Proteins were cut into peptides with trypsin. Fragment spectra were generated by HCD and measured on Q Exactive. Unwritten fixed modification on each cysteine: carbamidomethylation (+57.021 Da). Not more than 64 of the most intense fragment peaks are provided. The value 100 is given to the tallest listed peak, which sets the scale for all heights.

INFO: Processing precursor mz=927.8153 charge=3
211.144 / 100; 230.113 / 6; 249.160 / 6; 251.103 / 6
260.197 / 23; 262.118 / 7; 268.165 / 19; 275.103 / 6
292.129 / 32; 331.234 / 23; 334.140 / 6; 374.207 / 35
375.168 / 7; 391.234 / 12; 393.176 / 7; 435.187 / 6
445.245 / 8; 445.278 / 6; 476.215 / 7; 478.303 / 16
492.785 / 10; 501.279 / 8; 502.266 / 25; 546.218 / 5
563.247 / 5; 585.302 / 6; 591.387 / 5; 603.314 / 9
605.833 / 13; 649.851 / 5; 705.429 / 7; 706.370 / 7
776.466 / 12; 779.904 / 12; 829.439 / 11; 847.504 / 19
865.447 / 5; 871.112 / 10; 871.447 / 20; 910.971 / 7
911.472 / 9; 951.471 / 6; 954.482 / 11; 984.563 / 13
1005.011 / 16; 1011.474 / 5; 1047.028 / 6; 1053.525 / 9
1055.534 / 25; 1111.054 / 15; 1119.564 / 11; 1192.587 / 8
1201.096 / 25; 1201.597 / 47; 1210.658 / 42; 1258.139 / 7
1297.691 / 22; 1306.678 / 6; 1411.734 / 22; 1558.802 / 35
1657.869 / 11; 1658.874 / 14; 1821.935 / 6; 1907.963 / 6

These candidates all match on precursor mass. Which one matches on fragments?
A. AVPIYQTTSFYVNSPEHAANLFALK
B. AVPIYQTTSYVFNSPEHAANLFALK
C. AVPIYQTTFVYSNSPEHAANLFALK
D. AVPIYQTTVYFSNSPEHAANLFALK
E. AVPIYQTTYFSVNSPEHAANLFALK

B
Per candidate, the matched b and y ions number 22 for A, 26 for B, 21 for C, 21 for D and 21 for E.

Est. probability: 0.99
Labelled peaks: [(211.144, "internal PI"), (230.113, "internal QT"), (251.103, "internal SY"), (260.197, "y2"), (262.118, "internal FN"), (268.165, "b3"), (292.129, "internal YQ"), (331.234, "y3"), (374.207, "internal PIY"), (375.168, "internal YQT-H2O"), (393.176, "internal YQT"), (445.278, "internal LFAL"), (478.303, "y4"), (492.785, "y9(2+)"), (502.266, "internal PIYQ"), (591.387, "y5"), (603.314, "internal PIYQT"), (605.833, "y11(2+)"), (705.429, "y6"), (706.370, "y13(2+)"), (776.466, "y7"), (779.904, "y14(2+)"), (829.439, "y15(2+)"), (847.504, "y8"), (871.112, "y23(3+)"), (871.447, "y23(3+)+i"), (910.971, "y16(2+)"), (911.472, "y16(2+)+i"), (954.482, "y17(2+)"), (984.563, "y9"), (1005.011, "y18(2+)"), (1047.028, "y19-NH3(2+)"), (1055.534, "y19(2+)"), (1111.054, "y20-NH3(2+)"), (1119.564, "y20(2+)"), (1192.587, "y21-NH3(2+)"), (1201.096, "y21(2+)"), (1201.597, "y21(2+)+i"), (1210.658, "y11"), (1297.691, "y12"), (1411.734, "y13"), (1558.802, "y14"), (1657.869, "y15"), (1658.874, "y15+i"), (1907.963, "y17")]